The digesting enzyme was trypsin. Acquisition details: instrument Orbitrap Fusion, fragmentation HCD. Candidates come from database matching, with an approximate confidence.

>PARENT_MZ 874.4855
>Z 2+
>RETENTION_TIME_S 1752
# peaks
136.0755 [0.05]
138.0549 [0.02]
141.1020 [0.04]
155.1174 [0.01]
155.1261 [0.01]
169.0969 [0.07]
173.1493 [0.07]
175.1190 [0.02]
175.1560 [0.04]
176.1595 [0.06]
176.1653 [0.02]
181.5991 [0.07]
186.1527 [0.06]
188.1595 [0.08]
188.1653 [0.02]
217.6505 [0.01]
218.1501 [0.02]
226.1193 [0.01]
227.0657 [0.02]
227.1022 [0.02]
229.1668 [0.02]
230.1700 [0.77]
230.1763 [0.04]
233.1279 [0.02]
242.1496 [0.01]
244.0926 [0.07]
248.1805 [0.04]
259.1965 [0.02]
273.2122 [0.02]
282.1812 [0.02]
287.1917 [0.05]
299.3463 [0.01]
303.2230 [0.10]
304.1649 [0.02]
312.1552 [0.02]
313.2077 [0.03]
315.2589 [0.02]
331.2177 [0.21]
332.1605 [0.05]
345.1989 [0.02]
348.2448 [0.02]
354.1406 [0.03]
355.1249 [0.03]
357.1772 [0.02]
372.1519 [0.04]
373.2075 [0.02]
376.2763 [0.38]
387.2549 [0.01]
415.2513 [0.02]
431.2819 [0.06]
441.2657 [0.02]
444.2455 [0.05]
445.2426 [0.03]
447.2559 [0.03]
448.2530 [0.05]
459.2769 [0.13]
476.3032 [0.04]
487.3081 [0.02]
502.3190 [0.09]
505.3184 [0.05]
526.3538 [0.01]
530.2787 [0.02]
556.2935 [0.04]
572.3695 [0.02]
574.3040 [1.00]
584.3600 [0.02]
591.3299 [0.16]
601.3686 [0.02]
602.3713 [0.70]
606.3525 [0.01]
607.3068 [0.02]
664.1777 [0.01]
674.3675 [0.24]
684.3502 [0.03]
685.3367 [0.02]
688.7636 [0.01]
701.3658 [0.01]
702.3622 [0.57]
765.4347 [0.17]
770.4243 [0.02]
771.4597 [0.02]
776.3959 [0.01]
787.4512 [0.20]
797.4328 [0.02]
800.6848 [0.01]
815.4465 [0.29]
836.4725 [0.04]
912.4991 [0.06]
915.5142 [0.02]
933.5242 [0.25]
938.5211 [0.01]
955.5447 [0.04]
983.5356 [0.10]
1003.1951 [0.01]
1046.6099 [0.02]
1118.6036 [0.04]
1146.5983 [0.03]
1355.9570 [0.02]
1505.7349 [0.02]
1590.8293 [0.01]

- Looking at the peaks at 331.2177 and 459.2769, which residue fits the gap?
  The residue matching the gap of 128.0592 is glutamine (Q), residue mass 128.0586.

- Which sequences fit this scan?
  [TMT6plex]-TQDQLPAYPEK[TMT6plex]
Probability: 99%

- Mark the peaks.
  b3 574.30, tag ion 230.17, y3 602.37, b4 702.36, y1 376.28, b5 815.45, y6 933.52, a4 674.37, b1 331.22, a5 787.45, y4 765.43, b2 459.28, a1 303.22, b7 983.54, int PA 169.10, int QD 244.09, b6 912.50, a2 431.28, y2 505.32, int PAY 332.16, imm(Y) 136.08, int QDQ 372.15, y5 836.47, a7 955.54, int PA-CO 141.10, a8 1118.60, b3-H2O 556.29, int LPAY 445.24, b4-H2O 684.35, b8 1146.60, b4-NH3 685.34, y7 1046.61, y3-H2O 584.36, b5-H2O 797.43, int LPA 282.18, b2-H2O 441.27, int PE 227.10, y2-H2O 487.31, int DQL 357.18, y6-H2O 915.51, int QL 242.15

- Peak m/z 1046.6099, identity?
  m/z 1046.6099 is identified as y7, representing the last 7 residues (LPAYPEK), charge 1+.

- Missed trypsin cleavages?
  Zero.